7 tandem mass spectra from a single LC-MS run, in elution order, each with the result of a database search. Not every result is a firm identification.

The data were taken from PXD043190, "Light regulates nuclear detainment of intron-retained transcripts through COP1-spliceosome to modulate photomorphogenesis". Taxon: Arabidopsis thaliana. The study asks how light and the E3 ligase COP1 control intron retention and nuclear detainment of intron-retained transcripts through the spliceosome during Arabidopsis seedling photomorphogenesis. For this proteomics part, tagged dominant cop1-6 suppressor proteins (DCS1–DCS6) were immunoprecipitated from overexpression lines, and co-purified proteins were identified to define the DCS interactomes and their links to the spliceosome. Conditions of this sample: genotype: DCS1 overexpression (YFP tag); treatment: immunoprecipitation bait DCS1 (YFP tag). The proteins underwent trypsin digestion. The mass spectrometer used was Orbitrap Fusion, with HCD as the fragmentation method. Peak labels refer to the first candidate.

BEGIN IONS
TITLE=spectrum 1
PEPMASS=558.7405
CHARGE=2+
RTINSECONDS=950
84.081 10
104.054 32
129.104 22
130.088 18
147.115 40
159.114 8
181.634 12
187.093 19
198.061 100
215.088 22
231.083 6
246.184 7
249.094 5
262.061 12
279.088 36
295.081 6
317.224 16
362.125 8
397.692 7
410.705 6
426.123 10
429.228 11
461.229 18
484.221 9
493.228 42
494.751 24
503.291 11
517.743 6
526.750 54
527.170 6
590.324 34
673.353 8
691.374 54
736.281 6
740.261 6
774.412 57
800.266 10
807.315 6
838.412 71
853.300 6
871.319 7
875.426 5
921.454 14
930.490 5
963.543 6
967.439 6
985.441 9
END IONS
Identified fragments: 147.12 y1 +K | 246.18 y2 +V | 317.22 y3 +A | 503.29 y5 +GE | 590.32 y6 +S | 691.37 y7 +T | 838.41 y8 +M(ox) | 985.44 y9 +M(ox) | 493.23 y9^2 | 279.09 b2 +MM(ox) | 426.12 b3 +M(ox) | 527.17 b4 +T | 800.27 b7 +SGE | 871.32 b8 +A | 129.10 y1-H2O | 130.09 y1-NH3 | 673.35 y7-H2O | 774.41 y8-CH4SO | 410.71 y8-H2O^2 | 921.45 y9-CH4SO | 967.44 y9-H2O | 461.23 y9-CH4SO^2 | 484.22 y9-H2O^2 | 215.09 b2-CH4SO | 362.13 b3-CH4SO | 736.28 b7-CH4SO | 807.32 b8-CH4SO | 853.30 b8-H2O | 526.75 precursor-CH4SO^2 | 231.08 int. M(ox)T-H2O | 249.09 int. M(ox)T | 295.08 int. M(ox)M(ox) | 84.08 immonium K-NH3 | 104.05 immonium M
Suggested sequence: MM(ox)M(ox)TSGEAVK
Confidence in the match: 0.98
Alternative assignments: none found
Calculated mass: 1115.4661 Da

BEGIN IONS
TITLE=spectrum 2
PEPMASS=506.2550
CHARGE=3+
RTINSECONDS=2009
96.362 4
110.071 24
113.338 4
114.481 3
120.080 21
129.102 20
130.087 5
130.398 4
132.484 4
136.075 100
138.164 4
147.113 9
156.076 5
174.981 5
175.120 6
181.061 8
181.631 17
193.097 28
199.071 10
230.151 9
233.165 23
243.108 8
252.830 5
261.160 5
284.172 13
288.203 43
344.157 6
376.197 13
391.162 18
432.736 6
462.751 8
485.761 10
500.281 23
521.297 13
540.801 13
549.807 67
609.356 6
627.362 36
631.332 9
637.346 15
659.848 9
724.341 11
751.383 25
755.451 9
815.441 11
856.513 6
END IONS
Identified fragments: 147.11 y1 +K | 284.17 y2 +H | 627.36 y5 +PVF | 755.45 y6 +K | 521.30 y9^2 +GQT | 549.81 y10^2 +G | 631.33 y11^2 +Y | 659.85 y12^2 +G | 199.07 b2 +(pyro)-QS | 129.10 y1-H2O | 130.09 y1-NH3 | 540.80 y10-H2O^2 | 181.06 b2-H2O | 230.15 int. TK | 243.11 int. GGQ | 344.16 int. GGQT | 110.07 immonium H | 120.08 immonium F | 136.08 immonium Y
Suggested sequence: (pyro)-QSGYGGQTKPVFHK
Confidence in the match: 0.99
Alternative assignments: none found
Calculated mass: 1515.7470 Da

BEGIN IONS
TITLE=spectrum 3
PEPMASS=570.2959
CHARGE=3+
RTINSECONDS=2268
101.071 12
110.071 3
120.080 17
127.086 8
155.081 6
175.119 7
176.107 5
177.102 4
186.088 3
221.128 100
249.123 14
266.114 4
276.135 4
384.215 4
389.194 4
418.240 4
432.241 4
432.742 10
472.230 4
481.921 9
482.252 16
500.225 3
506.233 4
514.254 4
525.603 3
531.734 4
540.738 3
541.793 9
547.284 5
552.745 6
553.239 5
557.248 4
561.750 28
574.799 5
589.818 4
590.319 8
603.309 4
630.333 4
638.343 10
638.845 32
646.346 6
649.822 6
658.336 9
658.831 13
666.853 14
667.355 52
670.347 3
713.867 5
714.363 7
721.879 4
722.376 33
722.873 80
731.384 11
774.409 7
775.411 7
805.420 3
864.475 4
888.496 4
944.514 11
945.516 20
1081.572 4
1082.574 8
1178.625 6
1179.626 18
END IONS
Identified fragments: 418.24 y3 +RDK | 547.28 y4 +E | 646.35 y5 +V | 774.41 y6 +Q | 944.51 y8 +GI | 1081.57 y9 +H | 1178.63 y10 +P | 589.82 y10^2 | 638.34 y11^2 +P | 666.85 y12^2 +G | 249.12 b2 +TF | 658.34 y12-NH3^2 | 721.88 y13-H2O^2 | 722.38 y13-NH3^2 | 221.13 a2 | 389.19 int. GPPH | 630.33 int. PPHGIQ | 101.07 immonium Q | 110.07 immonium H | 120.08 immonium F
Suggested sequence: TFQGPPHGIQVERDK
Confidence in the match: 0.99
Alternative assignments: none found
Calculated mass: 1707.8693 Da

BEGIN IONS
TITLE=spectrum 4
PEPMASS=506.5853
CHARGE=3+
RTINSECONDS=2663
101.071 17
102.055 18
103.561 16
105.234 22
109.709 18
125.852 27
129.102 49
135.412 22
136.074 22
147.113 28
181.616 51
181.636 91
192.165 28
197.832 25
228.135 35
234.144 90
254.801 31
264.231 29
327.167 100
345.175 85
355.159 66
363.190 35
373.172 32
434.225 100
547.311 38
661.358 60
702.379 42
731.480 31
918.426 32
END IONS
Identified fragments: 147.11 y1 +K | 234.14 y2 +S | 363.19 y3 +E | 434.23 y4 +A | 547.31 y5 +L | 661.36 y6 +N | 373.17 b4 | 129.10 y1-H2O | 345.18 y3-H2O | 355.16 b4-H2O | 102.06 a1 | 228.14 int. IN | 101.07 immonium Q
Suggested sequence: ESGVINEQNLAESK
Confidence in the match: 0.50
Alternative assignments: ESGVINEQNIAESK - 0.50
The I/L forms fit the peaks equally well.

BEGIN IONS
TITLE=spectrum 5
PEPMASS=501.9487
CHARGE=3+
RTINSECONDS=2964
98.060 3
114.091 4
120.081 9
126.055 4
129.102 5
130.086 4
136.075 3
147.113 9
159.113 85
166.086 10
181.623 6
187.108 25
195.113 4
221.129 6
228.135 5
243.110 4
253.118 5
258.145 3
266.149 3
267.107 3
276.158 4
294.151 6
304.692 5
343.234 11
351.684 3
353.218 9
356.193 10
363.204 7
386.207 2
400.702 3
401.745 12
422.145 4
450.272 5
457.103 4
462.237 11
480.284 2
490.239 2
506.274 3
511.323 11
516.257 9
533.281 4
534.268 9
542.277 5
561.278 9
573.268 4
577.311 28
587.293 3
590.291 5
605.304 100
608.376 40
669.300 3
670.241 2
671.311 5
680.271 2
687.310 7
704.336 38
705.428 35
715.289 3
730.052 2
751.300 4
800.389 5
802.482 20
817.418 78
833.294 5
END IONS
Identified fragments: 147.11 y1 +K | 343.23 y3 +PV | 511.32 y5 +PA | 608.38 y6 +P | 304.69 y6^2 | 705.43 y7 +P | 353.22 y7^2 | 802.48 y8 +P | 401.75 y8^2 | 450.27 y9^2 +P | 534.27 b4 | 605.30 b5 +A | 351.68 b6^2 +P | 129.10 y1-H2O | 130.09 y1-NH3 | 516.26 b4-H2O | 587.29 b5-H2O | 294.15 b5-H2O^2 | 506.27 a4 | 577.31 a5 | 195.11 int. PP | 266.15 int. APP | 363.20 int. APPP | 120.08 immonium F
Suggested sequence: REFTAPPPPPAPVK
Confidence in the match: 0.99
Alternative assignments: none found
Calculated mass: 1502.8245 Da

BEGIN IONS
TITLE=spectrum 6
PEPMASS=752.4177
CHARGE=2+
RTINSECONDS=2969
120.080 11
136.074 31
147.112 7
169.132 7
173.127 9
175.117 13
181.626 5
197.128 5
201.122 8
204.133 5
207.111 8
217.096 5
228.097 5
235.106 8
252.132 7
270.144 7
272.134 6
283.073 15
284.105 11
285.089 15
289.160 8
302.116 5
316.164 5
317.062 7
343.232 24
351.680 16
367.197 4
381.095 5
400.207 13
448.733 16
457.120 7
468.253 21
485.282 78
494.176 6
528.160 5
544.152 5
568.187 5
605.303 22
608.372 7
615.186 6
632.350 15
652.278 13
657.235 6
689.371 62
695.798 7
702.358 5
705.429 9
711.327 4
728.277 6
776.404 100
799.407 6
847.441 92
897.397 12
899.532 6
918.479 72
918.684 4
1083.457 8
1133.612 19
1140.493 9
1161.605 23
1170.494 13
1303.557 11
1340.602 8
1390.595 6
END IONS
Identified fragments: 147.11 y1 +K | 343.23 y3 +PV | 608.37 y6 +PPA | 705.43 y7 +P | 899.53 y9 +PP | 605.30 b5 | 702.36 b6 +P | 799.41 b7 +P | 400.21 b7^2 | 448.73 b8^2 +P | 1161.61 b11 +PPA | 1133.61 a11 | 120.08 immonium F
Suggested sequence: REFTAPPPPPAPVK
Confidence in the match: 0.90
Alternative assignments: none found
Calculated mass: 1502.8245 Da

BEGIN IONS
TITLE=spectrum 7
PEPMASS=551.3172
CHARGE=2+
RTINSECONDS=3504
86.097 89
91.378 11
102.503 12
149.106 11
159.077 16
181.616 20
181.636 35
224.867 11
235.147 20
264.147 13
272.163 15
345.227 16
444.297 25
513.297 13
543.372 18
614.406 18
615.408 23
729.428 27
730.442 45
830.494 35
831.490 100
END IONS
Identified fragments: 345.23 y3 +VAR | 444.30 y4 +V | 543.37 y5 +V | 614.41 y6 +A | 729.43 y7 +D | 830.49 y8 +T | 159.08 b2 +TG | 272.16 b3 +I | 86.10 immonium L/I
Suggested sequence: TGITDAVVVAR
Confidence in the match: 0.99
Alternative assignments: none found
Calculated mass: 1100.6190 Da